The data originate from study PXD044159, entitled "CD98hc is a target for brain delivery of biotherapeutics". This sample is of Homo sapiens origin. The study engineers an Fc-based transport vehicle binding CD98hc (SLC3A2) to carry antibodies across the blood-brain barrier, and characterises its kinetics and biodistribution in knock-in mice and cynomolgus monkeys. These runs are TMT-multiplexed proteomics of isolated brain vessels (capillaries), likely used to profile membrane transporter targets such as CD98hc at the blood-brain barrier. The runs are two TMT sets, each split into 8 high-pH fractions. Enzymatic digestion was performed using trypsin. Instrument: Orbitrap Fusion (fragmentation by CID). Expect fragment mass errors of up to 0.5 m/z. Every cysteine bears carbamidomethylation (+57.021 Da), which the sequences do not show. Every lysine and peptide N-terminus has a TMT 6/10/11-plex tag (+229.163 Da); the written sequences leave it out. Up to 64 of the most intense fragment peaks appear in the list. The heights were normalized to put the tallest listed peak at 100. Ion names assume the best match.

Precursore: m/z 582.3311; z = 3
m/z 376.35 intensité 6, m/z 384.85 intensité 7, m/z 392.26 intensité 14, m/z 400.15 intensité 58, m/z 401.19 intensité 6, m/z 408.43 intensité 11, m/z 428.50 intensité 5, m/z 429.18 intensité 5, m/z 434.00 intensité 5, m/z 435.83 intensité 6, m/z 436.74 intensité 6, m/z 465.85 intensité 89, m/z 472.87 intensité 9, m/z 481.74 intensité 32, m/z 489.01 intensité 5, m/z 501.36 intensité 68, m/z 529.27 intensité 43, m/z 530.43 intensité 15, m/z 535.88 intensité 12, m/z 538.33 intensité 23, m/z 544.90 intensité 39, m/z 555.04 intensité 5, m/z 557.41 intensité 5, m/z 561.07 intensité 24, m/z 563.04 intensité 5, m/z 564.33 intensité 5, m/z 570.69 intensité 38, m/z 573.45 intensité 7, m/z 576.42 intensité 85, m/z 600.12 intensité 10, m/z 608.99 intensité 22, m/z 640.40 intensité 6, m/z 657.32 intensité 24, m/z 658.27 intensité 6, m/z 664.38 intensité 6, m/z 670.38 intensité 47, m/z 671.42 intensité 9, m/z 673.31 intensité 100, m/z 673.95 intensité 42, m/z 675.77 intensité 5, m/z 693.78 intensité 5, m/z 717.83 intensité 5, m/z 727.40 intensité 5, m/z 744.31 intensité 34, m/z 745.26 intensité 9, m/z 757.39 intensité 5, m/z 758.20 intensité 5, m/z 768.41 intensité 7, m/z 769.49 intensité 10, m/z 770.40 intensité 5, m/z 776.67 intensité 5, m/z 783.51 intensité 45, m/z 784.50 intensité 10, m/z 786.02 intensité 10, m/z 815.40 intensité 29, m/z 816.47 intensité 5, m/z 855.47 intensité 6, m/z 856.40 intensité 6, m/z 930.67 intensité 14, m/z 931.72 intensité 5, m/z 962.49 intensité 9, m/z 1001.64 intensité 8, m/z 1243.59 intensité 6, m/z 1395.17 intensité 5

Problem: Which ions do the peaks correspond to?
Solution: 400.15 = y3+ +PQR, 529.27 = y4+ +E, 657.32 = y5+ +Q, 744.31 = y6+ +S, 815.40 = y7+ +A, 408.43 = y7++, 962.49 = y8+ +M(+15.99), 481.74 = y8++, 538.33 = y9++ +L, 557.41 = b3+ +ITL, 670.38 = b4+ +L, 783.51 = b5+ +L, 392.26 = b5++, 930.67 = b6+ +M(+15.99), 465.85 = b6++, 1001.64 = b7+ +A, 501.36 = b7++, 544.90 = b8++ +S, 608.99 = b9++ +Q, 673.31 = b10++ +E, 786.02 = b12++ +PQ, 472.87 = y8-H2O++, 535.88 = b8-H2O++, 600.12 = b9-H2O++, 664.38 = b10-H2O++, 576.42 = parent-H2O+++, 401.19 = y3+ M+1, 530.43 = y4+ M+1, 658.27 = y5+ M+1, 671.42 = b4+ M+1, 745.26 = y6+ M+1, 784.50 = b5+ M+1, 816.47 = y7+ M+1, 931.72 = b6+ M+1

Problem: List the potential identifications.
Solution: ITLLLM(+15.99)ASQEPQR
Probability correct: 0.99
Could also be: none found

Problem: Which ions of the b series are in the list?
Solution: b3, b4, b5, b6, b7, b8, b9, b10 and b12.

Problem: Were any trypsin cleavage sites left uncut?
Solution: None.